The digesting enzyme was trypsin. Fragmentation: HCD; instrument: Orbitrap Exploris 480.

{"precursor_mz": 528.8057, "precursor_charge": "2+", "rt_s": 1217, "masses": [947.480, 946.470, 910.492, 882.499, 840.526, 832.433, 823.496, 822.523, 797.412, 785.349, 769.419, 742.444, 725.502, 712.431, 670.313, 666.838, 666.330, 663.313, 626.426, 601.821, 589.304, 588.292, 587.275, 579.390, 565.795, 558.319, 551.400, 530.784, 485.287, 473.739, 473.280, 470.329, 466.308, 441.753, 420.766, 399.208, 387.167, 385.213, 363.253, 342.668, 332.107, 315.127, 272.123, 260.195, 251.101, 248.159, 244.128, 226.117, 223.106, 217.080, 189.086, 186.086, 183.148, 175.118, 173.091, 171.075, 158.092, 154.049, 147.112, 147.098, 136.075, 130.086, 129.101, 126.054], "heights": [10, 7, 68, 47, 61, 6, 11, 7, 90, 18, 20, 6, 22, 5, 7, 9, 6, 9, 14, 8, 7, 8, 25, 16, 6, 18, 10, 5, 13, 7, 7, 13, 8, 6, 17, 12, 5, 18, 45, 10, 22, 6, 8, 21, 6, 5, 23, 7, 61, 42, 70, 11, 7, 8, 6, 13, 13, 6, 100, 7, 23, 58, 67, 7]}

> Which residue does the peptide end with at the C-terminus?
Lysine (K)

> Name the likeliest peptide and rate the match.
SEDVRPLIK
Confidence in the match: 99%

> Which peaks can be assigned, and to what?
147.112 y1, 260.195 y2, 470.329 y4, 626.426 y5, 725.502 y6, 363.253 y6^2, 840.526 y7, 420.766 y7^2, 485.287 y8^2, 217.080 b2, 332.107 b3, 587.275 b5, 342.668 b6^2, 797.412 b7, 399.208 b7^2, 910.492 b8, 129.101 y1-H2O, 130.086 y1-NH3, 823.496 y7-NH3, 189.086 a2, 769.419 a7, 882.499 a8, 466.308 internal-VRPL

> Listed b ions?
b2, b3, b5, b6, b7 and b8.